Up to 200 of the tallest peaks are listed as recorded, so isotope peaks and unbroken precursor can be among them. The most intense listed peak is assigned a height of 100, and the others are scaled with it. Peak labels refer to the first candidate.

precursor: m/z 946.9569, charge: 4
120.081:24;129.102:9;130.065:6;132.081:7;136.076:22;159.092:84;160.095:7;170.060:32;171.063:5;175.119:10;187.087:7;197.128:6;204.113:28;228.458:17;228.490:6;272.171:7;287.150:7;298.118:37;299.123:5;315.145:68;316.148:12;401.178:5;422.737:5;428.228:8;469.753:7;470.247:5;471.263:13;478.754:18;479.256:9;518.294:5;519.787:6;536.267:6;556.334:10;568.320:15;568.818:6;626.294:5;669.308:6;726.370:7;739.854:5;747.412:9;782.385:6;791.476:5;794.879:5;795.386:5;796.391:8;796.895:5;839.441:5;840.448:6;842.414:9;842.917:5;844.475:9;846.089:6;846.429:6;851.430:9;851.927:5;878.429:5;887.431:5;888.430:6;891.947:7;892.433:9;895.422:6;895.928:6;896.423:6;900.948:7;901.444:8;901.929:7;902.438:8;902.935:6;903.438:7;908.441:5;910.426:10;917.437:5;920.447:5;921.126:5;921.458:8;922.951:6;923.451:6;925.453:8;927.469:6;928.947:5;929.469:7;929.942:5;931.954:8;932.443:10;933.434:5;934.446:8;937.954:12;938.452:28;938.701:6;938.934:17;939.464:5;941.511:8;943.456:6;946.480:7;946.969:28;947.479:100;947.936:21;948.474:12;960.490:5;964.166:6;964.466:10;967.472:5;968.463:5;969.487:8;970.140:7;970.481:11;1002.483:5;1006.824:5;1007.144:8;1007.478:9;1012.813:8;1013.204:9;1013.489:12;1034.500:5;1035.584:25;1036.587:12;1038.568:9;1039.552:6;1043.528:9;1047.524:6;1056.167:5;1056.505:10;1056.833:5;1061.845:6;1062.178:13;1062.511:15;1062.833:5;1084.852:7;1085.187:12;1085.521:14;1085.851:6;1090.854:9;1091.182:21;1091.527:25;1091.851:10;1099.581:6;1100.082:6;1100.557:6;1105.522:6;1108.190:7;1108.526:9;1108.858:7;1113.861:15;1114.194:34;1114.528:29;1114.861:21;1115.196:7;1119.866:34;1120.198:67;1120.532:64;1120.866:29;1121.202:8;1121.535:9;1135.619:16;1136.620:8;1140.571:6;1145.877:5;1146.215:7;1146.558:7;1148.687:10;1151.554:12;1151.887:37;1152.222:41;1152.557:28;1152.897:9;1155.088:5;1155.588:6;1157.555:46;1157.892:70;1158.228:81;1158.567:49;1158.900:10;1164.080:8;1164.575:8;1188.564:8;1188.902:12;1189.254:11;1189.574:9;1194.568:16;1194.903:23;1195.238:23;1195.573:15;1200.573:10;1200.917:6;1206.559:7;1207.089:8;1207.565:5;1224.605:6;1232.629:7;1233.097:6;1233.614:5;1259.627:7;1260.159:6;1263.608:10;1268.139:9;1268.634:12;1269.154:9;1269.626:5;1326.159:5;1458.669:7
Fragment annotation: 175.119 -> y1 +R | 272.171 -> y2 +P | 556.334 -> y4 +RQ | 478.754 -> y7^2+ +ERD | 536.267 -> y8^2+ +D | 1200.573 -> y9 +E | 794.879 -> y13^2+ | 851.430 -> y14^2+ +I | 900.948 -> y15^2+ +V | 969.487 -> y16^2+ +H | 1099.581 -> y18^2+ +LF | 1164.080 -> y19^2+ +E | 1232.629 -> y20^2+ +H | 1268.139 -> y21^2+ +A | 1012.813 -> y25^3+ | 1061.845 -> y26^3+ +F | 1090.854 -> y27^3+ +S | 1119.866 -> y28^3+ +S | 1157.555 -> y29^3+ +I | 315.145 -> b2 +WQ | 428.228 -> b3 +I | 469.753 -> y7-18^2+ | 470.247 -> y7-17^2+ | 842.414 -> y14-18^2+ | 891.947 -> y15-18^2+ | 892.433 -> y15-17^2+ | 960.490 -> y16-18^2+ | 1034.500 -> y17-17^2+ | 1155.088 -> y19-18^2+ | 1259.627 -> y21-17^2+ | 298.118 -> b2-17 | 287.150 -> a2 | 401.178 -> int(DER) | 120.081 -> immonium F | 159.092 -> immonium W | 160.095 -> immonium W isotope | 299.123 -> b2-17 isotope | 316.148 -> b2 isotope | 479.256 -> y7^2+ isotope | 795.386 -> y13^2+ isotope | 842.917 -> y14-18^2+ isotope | 851.927 -> y14^2+ isotope | 901.444 -> y15^2+ isotope | 1062.178 -> y26^3+ isotope | 1062.511 -> y26^3+ 2nd isotope | 1091.182 -> y27^3+ isotope | 1100.082 -> y18^2+ isotope | 1120.198 -> y28^3+ isotope | 1120.532 -> y28^3+ 2nd isotope | 1120.866 -> y28^3+ 3rd isotope | 1155.588 -> y19-18^2+ isotope | 1157.892 -> y29^3+ isotope | 1158.228 -> y29^3+ 2nd isotope | 1158.567 -> y29^3+ 3rd isotope | 1164.575 -> y19^2+ isotope | 1268.634 -> y21^2+ isotope
Top candidate: WQISSFEEQDAHELFHVITSSLEDERDRQPR - very strong
Calculated mass: 3783.7877 Da
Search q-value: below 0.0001
Protein match: Ubiquitin carboxyl-terminal hydrolase 30 (USP30, Q70CQ3)

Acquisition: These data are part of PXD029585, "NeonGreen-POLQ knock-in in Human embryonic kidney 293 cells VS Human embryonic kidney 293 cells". Origin (species): Homo sapiens. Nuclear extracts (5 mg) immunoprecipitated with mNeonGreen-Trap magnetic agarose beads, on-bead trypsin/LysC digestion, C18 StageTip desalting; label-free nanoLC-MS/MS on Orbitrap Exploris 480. Conditions of this sample: strain: HEK-293T; material: nuclear extract; extract: mNeonGreen-Trap immunoprecipitation. Peptides were generated by digestion with trypsin. Run on Orbitrap Exploris 480, fragmented with HCD.